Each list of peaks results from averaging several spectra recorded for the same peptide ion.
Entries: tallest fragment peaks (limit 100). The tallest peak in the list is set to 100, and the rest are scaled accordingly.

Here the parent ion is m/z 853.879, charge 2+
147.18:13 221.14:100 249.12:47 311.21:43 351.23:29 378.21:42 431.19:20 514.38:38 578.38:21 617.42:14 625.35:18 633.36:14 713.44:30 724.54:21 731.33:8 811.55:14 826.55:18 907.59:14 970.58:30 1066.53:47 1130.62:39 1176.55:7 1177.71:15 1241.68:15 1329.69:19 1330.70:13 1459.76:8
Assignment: TFEAQC[Carbamidomethyl]GSLAQYGM[Oxidation]K
How sure: 0.99
Modifications: carbamidomethylation on C6 and oxidation on M14
Chemical formula: C72H111N19O25S2
Monoisotopic mass: 1705.7440 Da
Backbone bonds with an ion: 9 of 14
Assignments: 147.18 = y1+ | 351.23 = y3+ | 514.38 = y4+ | 713.44 = y6+ | 826.55 = y7+ | 970.58 = y9+ | 1130.62 = y10+ | 1329.69 = y12+ | 249.12 = b2+ | 378.21 = b3+ | 625.35 = y5-NH3+ | 1241.68 = y11-NH3+ | 431.19 = b4-H2O+ | 1176.55 = b11-NH3+ | 221.14 = a2+ | 1330.70 = y12+ isotope

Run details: Species of origin: Zea mays. Method used for fragmentation: HCD. Fragments were measured at unit resolution, so match them within 0.5 m/z.